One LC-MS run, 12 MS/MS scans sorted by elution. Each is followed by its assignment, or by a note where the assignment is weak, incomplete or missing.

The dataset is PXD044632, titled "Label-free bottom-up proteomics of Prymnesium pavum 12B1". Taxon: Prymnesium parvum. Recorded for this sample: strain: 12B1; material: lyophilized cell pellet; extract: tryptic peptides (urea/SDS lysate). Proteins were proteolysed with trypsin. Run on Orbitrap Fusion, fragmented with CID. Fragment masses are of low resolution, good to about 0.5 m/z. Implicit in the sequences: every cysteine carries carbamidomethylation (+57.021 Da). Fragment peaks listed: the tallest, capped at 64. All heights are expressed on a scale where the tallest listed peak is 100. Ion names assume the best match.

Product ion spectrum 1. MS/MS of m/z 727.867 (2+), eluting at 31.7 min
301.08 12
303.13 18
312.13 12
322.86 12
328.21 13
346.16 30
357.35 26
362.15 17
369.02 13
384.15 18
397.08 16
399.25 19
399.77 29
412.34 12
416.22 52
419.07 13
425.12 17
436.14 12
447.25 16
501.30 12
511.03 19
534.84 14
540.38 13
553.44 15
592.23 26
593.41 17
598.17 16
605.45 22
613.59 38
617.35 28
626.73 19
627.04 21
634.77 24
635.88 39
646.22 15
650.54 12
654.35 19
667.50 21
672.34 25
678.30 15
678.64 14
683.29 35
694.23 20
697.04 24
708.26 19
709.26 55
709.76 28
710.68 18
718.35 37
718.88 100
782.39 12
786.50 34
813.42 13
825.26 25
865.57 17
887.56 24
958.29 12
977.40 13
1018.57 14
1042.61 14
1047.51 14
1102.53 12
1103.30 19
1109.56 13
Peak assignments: y3 +NGR (346.16); y4 +T (447.25); y7 +PGA (672.34); y9 +GG (786.50); y10 +T (887.56); y13 +SGA (1102.53); y15++ +PA (635.88); b14 (1109.56); y3-H2O (328.21); y5-NH3 (501.30); y7-H2O (654.35); a5 (412.34); a7 (540.38); precursor-H2O++ (718.88)
Peptide: ALPASGATGGPGATNGR
Certainty: high
Other possibilities: none in contention
Mods: none; Bond coverage: 7 of 16; From protein: Uncharacterized protein (AB1Y20_001188, A0AB34KB99); Taxon: Prymnesium parvum; Stretches of unproven order: A1-L2, P3-A4, S5-A7, P11-A13, N15-R17

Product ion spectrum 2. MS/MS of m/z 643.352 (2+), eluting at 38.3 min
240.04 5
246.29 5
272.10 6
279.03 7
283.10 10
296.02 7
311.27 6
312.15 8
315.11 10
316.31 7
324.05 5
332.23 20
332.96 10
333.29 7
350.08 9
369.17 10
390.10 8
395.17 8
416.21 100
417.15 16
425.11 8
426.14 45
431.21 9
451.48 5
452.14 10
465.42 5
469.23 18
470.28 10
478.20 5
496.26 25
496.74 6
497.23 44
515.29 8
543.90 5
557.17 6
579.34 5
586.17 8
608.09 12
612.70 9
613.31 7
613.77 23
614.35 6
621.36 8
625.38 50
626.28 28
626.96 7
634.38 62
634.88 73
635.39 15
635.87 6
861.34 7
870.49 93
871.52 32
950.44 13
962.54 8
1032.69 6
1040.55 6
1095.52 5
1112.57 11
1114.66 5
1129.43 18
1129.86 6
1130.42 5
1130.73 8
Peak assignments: none
Peptide: no peptide assigned

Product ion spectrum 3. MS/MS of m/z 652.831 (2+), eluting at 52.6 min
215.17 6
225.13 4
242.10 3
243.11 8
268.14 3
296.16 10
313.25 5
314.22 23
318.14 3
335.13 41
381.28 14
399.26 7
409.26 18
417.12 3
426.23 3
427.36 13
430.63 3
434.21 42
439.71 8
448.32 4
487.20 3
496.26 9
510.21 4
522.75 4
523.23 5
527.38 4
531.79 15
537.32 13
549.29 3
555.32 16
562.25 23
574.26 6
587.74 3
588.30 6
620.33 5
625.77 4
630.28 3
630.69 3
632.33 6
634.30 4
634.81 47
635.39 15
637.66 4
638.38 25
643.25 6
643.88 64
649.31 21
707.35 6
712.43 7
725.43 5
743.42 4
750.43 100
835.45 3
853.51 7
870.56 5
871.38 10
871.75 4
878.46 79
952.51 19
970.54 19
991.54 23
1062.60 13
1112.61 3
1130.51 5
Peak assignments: y2 +CR (335.13); y3 +V (434.21); y4 +Q (562.25); y5 +S (649.31); y6 +T (750.43); y7 +Q (878.46); y7++ (439.71); y8 +L (991.54); y8++ (496.26); y9 +A (1062.60); y9++ (531.79); y10++ +L (588.30); b2 +EL (243.11); b3 +A (314.22); b4 +L (427.36); b5 +Q (555.32); b7 +TS (743.42); b8 +Q (871.38); b9 +V (970.54); b10 +C (1130.51); y2-NH3 (318.14); y3-NH3 (417.12); y5-NH3 (632.33); b2-H2O (225.13); b3-H2O (296.16); b4-H2O (409.26); b5-H2O (537.32); b6-H2O (638.38); b7-H2O (725.43); b8-H2O (853.51); b9-H2O (952.51); b10-H2O (1112.61); a2 (215.17); a4 (399.26); a5 (527.38); precursor-H2O++ (643.88)
Peptide: ELALQTSQVCR
Certainty: high
Other possibilities: none in contention
Mods: only the fixed ones; Bond coverage: 10 of 10; From protein: RNA helicase (AB1Y20_017100, A0AB34IBQ4); Taxon: Prymnesium parvum; Stretches of unproven order: none

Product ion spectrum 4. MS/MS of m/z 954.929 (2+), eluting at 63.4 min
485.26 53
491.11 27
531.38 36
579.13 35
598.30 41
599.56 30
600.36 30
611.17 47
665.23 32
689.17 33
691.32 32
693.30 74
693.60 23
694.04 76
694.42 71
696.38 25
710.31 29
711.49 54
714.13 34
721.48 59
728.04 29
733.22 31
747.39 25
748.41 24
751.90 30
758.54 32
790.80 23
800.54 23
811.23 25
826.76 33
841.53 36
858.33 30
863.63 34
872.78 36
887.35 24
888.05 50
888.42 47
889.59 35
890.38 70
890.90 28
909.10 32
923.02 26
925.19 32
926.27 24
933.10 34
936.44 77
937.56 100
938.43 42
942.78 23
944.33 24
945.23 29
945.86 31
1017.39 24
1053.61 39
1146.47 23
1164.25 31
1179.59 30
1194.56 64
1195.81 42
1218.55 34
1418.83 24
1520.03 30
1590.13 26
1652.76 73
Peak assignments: none
Peptide: unassigned

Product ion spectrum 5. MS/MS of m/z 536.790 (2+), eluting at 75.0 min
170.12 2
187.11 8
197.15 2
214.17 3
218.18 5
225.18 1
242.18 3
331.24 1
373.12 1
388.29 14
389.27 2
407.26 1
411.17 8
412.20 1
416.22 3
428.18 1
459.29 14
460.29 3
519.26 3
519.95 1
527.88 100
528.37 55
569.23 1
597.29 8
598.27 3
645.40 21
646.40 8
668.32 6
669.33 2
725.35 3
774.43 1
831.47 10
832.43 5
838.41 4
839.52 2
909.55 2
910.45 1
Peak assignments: y2 +AK (218.18); y3 +L (331.24); y4 +G (388.29); y5 +A (459.29); y6 +W (645.40); y8 +GE (831.47); y8++ (416.22); b2 +QL (242.18); b2-NH3 (225.18); b4-NH3 (411.17); b5-NH3 (597.29); b6-NH3 (668.32); b7-NH3 (725.35); b8-NH3 (838.41); b9-NH3 (909.55); a2 (214.17); precursor-H2O++ (527.88); y4 isotope (389.27); b4-NH3 isotope (412.20); y5 isotope (460.29); b5-NH3 isotope (598.27); y6 isotope (646.40); b6-NH3 isotope (669.33); y8 isotope (832.43); b8-NH3 isotope (839.52); b9-NH3 isotope (910.45)
Peptide: QLGEWAGLAK
Certainty: high
Other possibilities: none in contention
Mods: none; Bond coverage: 6 of 9; From protein: 40S ribosomal protein S12 (AB1Y20_003893, A0AB34J5X5); Taxon: Prymnesium parvum; Stretches of unproven order: Q1-L2, G3-E4, A9-K10

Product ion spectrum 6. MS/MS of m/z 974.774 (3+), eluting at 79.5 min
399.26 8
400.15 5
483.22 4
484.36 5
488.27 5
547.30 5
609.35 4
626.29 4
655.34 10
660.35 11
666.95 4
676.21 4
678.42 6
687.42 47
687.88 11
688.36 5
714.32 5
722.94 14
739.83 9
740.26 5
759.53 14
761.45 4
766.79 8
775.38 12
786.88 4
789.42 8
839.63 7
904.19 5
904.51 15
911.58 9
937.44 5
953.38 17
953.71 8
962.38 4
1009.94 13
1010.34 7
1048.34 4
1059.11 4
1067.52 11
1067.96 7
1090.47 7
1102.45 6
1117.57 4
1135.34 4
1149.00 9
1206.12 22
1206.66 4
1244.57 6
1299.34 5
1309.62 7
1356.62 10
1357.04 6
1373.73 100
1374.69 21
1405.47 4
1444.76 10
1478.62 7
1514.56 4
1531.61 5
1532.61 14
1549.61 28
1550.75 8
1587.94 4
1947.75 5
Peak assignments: y4 (547.30); y5 +I (660.35); y6 +V (759.53); y8++ +SE (488.27); y9 +D (1090.47); y12 +PGE (1373.73); y12++ (687.42); y13 +A (1444.76); y13++ (722.94); y14++ +Q (786.88); y19++ (1009.94); y20++ +D (1067.52); y21++ +Y (1149.00); y22++ +N (1206.12); y23++ +W (1299.34); y24++ +D (1356.62); b5 (626.29); b6 +Y (789.42); b7 +D (904.51); b9 +GS (1048.34); b13 (1478.62); b13++ (739.83); b14 +A (1549.61); b14++ (775.38); b18 (1947.75); b5-NH3 (609.35); b10-H2O (1117.57); b14-H2O (1531.61); a4 (484.36); a6 (761.45); b14 isotope (1550.75)
Peptide: LPDWNYDGSSTNQAPGEDSEVIM[Oxidation]KPR
Certainty: high
Other possibilities: none in contention
Mods: oxidation on M23; Bond coverage: 15 of 25; From protein: Glutamine synthetase (AB1Y20_018970, A0AB34JR10); Taxon: Prymnesium parvum; Stretches of unproven order: L1-P2, G8-S9, S10-N12, P15-E17, S19-E20, M23-R26

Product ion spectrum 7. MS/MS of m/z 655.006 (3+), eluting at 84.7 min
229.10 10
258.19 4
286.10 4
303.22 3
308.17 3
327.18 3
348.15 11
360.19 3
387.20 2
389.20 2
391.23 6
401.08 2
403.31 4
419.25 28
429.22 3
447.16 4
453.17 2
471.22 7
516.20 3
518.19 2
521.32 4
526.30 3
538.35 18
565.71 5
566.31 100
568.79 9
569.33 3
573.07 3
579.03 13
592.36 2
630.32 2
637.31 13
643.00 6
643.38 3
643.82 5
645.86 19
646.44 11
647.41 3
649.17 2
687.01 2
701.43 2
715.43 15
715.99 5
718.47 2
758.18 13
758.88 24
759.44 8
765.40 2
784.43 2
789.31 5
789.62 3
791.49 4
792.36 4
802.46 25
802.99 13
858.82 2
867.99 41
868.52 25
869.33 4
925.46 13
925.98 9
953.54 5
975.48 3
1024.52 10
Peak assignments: y11++ (687.01); y12++ +G (715.43); y13++ +S (758.88); y14++ +S (802.46); y15++ +M (867.99); y15+++ (579.03); y16++ +D (925.46); b2 +ID (229.10); b3 +M (360.19); b4 +S (447.16); b4-H2O (429.22); a4 (419.25)
Peptide: IDMSSGNINLRDPVIYR
Certainty: high
Other possibilities: none in contention
Mods: none; Bond coverage: 6 of 16; From protein: glutamine--tRNA ligase (AB1Y20_022378, A0AB34JJC6); Taxon: Prymnesium parvum; Stretches of unproven order: N7-R17

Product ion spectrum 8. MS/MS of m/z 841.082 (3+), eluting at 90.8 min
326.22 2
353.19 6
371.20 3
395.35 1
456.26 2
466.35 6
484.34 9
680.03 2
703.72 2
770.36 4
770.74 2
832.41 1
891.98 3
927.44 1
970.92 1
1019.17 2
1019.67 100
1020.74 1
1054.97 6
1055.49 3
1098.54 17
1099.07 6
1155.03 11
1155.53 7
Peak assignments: y15++ (891.98); y18++ +PSA (1019.67); y19++ +A (1054.97); y19+++ (703.72); y20++ +S (1098.54); y21++ +I (1155.03); y21+++ (770.36); b3 +VII (326.22); b5 +SA (484.34); b5-H2O (466.35)
Peptide: VIISAPSADAPM[Oxidation]FVM[Oxidation]GVNHLEYK
Certainty: fairly high
Other possibilities: none in contention
Mods: oxidation on M12 and oxidation on M15; Bond coverage: 5 of 22; From protein: Glyceraldehyde-3-phosphate dehydrogenase (AB1Y20_022089, A0AB34JHZ5); Taxon: Prymnesium parvum; Stretches of unproven order: V1-I2, P6-A8, D9-K23

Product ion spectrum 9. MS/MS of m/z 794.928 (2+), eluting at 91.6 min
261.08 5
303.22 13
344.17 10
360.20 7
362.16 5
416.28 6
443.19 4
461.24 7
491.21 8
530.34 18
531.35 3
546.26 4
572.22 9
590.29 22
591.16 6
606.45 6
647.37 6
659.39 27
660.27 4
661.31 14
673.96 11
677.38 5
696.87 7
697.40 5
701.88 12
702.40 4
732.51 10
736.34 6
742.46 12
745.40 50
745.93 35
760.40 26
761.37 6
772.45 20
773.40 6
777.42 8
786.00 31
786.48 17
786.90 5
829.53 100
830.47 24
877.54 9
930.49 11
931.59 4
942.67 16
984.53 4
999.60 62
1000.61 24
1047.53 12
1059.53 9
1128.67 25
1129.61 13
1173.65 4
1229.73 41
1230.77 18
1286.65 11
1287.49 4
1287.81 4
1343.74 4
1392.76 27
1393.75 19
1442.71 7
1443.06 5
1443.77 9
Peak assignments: y3 +GVK (303.22); y4 +I (416.28); y5 +N (530.34); y6 +E (659.39); y7 +L (772.45); y8 +G (829.53); y9 +L (942.67); y10 +G (999.60); y11 +E (1128.67); y12 +T (1229.73); y13 +Y (1392.76); y13++ (696.87); y14++ +P (745.40); b3 +VPY (360.20); b4 +T (461.24); b5 +E (590.29); b6 +G (647.37); b7 +L (760.40); b9 +GL (930.49); b10 +E (1059.53); b11 +N (1173.65); b12 +I (1286.65); b13 +G (1343.74); b14 +V (1442.71); y12-H2O++ (606.45); b4-H2O (443.19); b5-H2O (572.22); b7-H2O (742.46); precursor-H2O++ (786.00); y5 isotope (531.35); b5 isotope (591.16); y6 isotope (660.27); b7 isotope (761.37); y7 isotope (773.40); y8 isotope (830.47); b9 isotope (931.59); y10 isotope (1000.61); y11 isotope (1129.61); y12 isotope (1230.77); b12 isotope (1287.49); y13 isotope (1393.75)
Peptide: VPYTEGLGLENIGVK
Certainty: high
Other possibilities: none in contention
Mods: none; Bond coverage: 14 of 14; From protein: Dihydrolipoyl dehydrogenase (AB1Y20_007235, A0AB34ITY1); Taxon: Prymnesium parvum; Stretches of unproven order: none

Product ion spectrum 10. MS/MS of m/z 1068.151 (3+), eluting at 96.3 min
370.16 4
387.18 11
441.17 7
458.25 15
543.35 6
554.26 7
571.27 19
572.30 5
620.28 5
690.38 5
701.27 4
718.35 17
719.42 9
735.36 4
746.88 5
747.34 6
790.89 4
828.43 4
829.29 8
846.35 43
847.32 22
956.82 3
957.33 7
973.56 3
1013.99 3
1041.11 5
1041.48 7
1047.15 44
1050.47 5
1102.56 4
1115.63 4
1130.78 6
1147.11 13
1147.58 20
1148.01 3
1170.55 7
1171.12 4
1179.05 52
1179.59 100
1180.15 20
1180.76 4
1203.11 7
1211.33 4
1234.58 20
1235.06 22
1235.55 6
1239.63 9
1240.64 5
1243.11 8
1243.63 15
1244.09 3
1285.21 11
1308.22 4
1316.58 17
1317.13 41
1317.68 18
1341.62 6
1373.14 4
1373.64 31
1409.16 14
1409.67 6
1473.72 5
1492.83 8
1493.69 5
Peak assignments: y8 (973.56); y9 +E (1102.56); y10 +H (1239.63); y10++ (620.28); y13 +PGV (1492.83); y13++ (746.88); y20++ (1130.78); y21++ +P (1179.05); y22++ +Q (1243.11); y23++ +F (1316.58); y24++ +L (1373.64); y25++ +A (1409.16); b3 +CPE (387.18); b4 +A (458.25); b5 +L (571.27); b6 +F (718.35); b7 +Q (846.35); b20++ (1115.63); b7-H2O (828.43); a6 (690.38); b5 isotope (572.30); b6 isotope (719.42); b7 isotope (847.32); y10 isotope (1240.64); y13 isotope (1493.69)
Peptide: CPEALFQPSFLGM[Oxidation]ESPGVHETTYNSIM[Oxidation]K
Certainty: fairly high
Other possibilities: none in contention
Mods: oxidation on M13 and oxidation on M27; Bond coverage: 10 of 27; Stretches of unproven order: C1-E3, S9-S15, P16-V18, T21-K28

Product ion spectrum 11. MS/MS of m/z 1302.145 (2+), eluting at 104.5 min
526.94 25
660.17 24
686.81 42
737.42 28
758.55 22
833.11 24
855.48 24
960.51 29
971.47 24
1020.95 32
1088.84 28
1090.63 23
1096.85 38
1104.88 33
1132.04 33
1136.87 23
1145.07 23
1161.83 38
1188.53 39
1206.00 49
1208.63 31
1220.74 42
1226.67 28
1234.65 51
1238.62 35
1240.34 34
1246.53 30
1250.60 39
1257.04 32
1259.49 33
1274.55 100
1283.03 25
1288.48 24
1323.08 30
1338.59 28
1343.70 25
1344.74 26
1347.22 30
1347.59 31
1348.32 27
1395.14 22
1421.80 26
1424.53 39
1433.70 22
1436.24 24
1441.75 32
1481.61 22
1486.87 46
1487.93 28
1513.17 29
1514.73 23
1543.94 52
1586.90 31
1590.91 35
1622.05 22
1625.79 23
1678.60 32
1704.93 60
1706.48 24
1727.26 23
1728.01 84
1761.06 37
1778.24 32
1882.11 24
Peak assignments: y15 (1344.74); y17 +AA (1486.87); y18 +G (1543.94); y20 +AY (1778.24); y24++ (1096.85); y25++ +P (1145.07); b12 (1188.53); b20-H2O (1882.11); y17 isotope (1487.93)
Peptide: SINPDEAVAYGAAVQGGVLSGAAADATK
Certainty: fairly high
Other possibilities: none in contention
Mods: none; Bond coverage: 7 of 27; From protein: Uncharacterized protein (AB1Y20_001834, A0AB34K8Y4); Taxon: Prymnesium parvum; Stretches of unproven order: S1-N3, D5-V8, A9-Y10, V14-K28

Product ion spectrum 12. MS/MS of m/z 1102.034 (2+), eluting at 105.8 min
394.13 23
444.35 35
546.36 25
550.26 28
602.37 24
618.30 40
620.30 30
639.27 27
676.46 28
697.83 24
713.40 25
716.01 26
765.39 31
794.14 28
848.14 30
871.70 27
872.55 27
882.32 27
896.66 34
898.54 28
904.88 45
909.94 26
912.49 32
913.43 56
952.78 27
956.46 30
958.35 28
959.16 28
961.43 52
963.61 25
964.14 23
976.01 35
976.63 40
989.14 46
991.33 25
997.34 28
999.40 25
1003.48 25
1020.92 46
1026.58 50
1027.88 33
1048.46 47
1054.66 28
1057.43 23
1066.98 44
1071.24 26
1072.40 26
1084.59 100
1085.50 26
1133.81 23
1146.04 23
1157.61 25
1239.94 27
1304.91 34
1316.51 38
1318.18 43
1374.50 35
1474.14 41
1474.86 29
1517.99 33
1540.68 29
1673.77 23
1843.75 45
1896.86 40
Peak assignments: y6 (602.37); y7 +Y (765.39); y8 +M[Oxidation] (912.49); b6 (676.46); b9-NH3 (958.35)
Peptide: DLYANVVLSGGTTM[Oxidation]YAGIADR
Certainty: fairly high
Other possibilities: none in contention
Mods: oxidation on M14; Bond coverage: 4 of 20; Stretches of unproven order: D1-V6, V7-T13, A16-R21